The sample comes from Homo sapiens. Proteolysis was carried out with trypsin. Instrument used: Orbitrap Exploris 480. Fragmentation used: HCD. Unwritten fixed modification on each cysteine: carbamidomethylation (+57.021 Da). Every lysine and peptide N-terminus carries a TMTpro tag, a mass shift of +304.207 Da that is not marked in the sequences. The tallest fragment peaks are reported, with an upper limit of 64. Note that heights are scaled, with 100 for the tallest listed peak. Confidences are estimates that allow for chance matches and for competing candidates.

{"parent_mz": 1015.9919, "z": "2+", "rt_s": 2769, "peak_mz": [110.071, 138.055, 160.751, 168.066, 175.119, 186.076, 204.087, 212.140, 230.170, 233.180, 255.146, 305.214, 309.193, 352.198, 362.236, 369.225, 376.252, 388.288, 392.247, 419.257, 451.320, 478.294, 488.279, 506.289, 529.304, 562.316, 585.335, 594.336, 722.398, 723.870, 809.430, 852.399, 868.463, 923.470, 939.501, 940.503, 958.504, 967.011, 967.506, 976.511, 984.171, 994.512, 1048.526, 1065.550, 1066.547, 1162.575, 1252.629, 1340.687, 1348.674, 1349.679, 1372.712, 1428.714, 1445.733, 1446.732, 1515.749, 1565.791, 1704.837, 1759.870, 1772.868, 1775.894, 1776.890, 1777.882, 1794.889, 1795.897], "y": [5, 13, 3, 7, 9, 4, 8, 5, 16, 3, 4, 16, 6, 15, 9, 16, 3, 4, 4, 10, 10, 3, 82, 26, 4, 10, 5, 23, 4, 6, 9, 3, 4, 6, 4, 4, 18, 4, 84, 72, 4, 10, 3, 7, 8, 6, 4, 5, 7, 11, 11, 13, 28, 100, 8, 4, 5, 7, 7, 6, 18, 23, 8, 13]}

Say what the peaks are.
- y1, 175.119
- y3, 369.225
- y5, 594.336
- y6, 722.398
- y7, 809.430
- y8, 923.470
- y9, 994.512
- y10, 1065.550
- y12, 1348.674
- y13, 1445.733
- b1, 362.236
- b2, 419.257
- y2-NH3, 255.146
- y3-NH3, 352.198
- y9-H2O, 976.511
- y10-NH3, 1048.526
- y13-NH3, 1428.714
- b3-H3PO4, 488.279
- b4-H3PO4, 585.335
- b6-H3PO4, 868.463
- b7-H3PO4, 939.501
- p-H3PO4^2+, 967.011
- tag ion, 305.214
- b7-H3PO4 13C, 940.503
- y10 13C, 1066.547
- y12 13C, 1349.679

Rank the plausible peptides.
GGS[+79.9663]PPWAANSQPQPPR [confident, 99%]

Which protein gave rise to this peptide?
Myosin light chain kinase, smooth muscle (MYLK, Q15746), residues 303 to 318.

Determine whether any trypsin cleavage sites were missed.
No missed cleavages.

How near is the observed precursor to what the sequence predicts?
Taking 1015.9921 as the calculated m/z, the error equals -0.2 ppm.

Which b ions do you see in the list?
b1 and b2.